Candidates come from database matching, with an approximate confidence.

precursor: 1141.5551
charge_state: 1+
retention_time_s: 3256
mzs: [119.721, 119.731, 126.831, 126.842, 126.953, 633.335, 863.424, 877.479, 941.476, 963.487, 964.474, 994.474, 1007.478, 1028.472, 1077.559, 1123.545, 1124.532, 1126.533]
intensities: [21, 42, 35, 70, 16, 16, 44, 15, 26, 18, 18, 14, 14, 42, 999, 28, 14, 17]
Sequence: AEYIRTEM(+15.99)L
Confidence: probable, 90%
Mods: oxidation on M8
Monoisotopic mass: 1140.5485 Da
Precursor mass error: -0.6 ppm
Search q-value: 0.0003
From protein: Dynein axonemal heavy chain 17 (DNAH17, Q9UFH2)
Protein positions: 4108-4116
Order not fixed by the main ion series: A1-E2, Y3-R5, T6-E7, M8-L9
Peak assignments:
b(5) 633.335
b(7) 863.424
y(7)-CH4SO 877.479
y(7) 941.476
precursor-CH4SO 1077.559
precursor-H2O 1123.545
precursor-NH3 1124.532

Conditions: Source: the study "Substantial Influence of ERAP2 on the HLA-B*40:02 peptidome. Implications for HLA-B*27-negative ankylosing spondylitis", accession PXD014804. The sample analysed here came from Homo sapiens. Sample details: strain: HMy2.C1R transfected with HLA-B*40:02; material: B lymphoblastoid cells; extract: HLA class I-bound peptides (W6/32 immunoaffinity, acid elution). Take into account that no protease digestion was applied to these peptides. The peptide ions were fragmented by HCD; the mass spectrometer was Q Exactive.